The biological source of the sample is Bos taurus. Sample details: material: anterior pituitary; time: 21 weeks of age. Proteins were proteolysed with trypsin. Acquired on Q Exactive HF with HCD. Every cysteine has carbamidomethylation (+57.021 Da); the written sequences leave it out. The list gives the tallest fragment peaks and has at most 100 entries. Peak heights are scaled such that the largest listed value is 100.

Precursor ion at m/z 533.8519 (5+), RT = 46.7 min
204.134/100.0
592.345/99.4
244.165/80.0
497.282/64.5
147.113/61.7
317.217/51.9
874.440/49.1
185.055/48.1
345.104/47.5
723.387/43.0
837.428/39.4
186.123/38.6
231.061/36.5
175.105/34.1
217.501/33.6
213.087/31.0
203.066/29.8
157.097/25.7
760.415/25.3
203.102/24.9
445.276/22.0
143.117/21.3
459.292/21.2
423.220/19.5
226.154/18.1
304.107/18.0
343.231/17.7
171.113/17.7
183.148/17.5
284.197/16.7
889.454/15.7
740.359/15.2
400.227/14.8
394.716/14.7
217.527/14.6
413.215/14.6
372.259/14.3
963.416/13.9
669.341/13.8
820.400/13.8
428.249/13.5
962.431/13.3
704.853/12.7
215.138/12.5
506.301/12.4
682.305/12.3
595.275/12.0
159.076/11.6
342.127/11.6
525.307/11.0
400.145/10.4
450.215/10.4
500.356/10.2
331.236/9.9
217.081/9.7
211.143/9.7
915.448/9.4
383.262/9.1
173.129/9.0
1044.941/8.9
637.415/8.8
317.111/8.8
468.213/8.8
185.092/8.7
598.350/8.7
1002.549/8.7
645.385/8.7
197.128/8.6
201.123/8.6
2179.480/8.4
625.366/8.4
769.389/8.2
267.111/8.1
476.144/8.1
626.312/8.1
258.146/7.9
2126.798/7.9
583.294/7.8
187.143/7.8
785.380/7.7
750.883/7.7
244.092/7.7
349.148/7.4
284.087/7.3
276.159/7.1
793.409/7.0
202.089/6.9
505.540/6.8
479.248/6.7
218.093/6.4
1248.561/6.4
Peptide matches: {"SKDHFGLEGDEESTMLEDSVSPKK": "85%"}
Mods: none | Chemical formula: C112H177N29O44S | Theoretical neutral mass: 2664.2225 Da | Precursor mass error: +0.2 ppm | Explained intensity: 10% | Bonds covered: 9 of 23 | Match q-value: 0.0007 | Source protein: Talin 1 (TLN1, A0AAA9RW41) | Residues: 405-428 | Taxon: Bos taurus | Neutral mass: 2664.223 Da
Peak labels:
mz,ion
147.113,y1
372.259,y3
450.215,b4-18
459.292,y4
468.213,b4
645.385,y6
760.415,y7
785.380,b7
889.454,y8
1002.549,y9
Likely interfering peptide: VALVYGQMNEPPGAR/3 at m/z 534.61, with b2 171.113, b3 284.197, b4 383.262, y4 400.227, y5 497.282, y7 740.359